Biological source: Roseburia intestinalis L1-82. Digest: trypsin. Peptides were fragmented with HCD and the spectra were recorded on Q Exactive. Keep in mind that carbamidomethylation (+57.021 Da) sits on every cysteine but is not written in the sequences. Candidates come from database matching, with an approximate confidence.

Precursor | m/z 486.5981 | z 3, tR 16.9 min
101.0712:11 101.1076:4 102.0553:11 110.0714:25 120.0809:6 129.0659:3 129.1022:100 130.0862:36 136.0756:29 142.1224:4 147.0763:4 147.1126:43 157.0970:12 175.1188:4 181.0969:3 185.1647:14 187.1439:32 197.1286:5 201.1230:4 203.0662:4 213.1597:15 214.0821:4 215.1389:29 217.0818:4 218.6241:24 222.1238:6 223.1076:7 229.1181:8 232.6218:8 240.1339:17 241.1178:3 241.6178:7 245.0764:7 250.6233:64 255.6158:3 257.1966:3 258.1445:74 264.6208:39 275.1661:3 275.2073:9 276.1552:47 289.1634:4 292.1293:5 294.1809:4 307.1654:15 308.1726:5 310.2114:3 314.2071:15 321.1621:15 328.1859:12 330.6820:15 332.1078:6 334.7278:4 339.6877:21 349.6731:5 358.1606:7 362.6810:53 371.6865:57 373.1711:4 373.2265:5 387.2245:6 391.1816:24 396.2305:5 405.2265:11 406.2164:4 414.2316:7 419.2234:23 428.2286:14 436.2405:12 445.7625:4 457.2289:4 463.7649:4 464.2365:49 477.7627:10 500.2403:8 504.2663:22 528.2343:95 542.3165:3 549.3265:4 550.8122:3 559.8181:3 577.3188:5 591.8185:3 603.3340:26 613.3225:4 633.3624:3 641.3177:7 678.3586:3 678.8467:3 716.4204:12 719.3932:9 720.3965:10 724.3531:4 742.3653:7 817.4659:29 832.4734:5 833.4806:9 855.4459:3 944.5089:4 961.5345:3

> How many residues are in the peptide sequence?
Its length is 12 residues.

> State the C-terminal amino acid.
Lysine, i.e. K.

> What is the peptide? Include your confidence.
RM[Oxidation]SHITIVLDEK
Estimated probability: 99%

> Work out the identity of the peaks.
147.1126 y1+
276.1552 y2+
504.2663 y4+
603.3340 y5+
716.4204 y6+
817.4659 y7+
528.2343 b4+
264.6208 b4++
641.3177 b5+
321.1621 b5++
742.3653 b6+
371.6865 b6++
855.4459 b7+
428.2286 b7++
477.7627 b8++
591.8185 b10++
129.1022 y1-H2O+
130.0862 y1-NH3+
258.1445 y2-H2O+
373.1711 y3-H2O+
464.2365 b4-CH4SO+
255.6158 b4-H2O++
577.3188 b5-CH4SO+
724.3531 b6-H2O+
362.6810 b6-H2O++
419.2234 b7-H2O++
500.2403 a4+
613.3225 a5+
185.1647 int(IV-CO)
187.1439 int(IT-CO)
197.1286 int(IT-H2O)
201.1230 int(LD-CO)
213.1597 int(IV)
215.1389 int(IT)
217.0818 int(DE-CO)
229.1181 int(LD)
245.0764 int(DE)
314.2071 int(TIV)
328.1859 int(VLD)
358.1606 int(LDE)
457.2289 int(VLDE)
101.1076 K immonium
102.0553 E immonium
110.0714 H immonium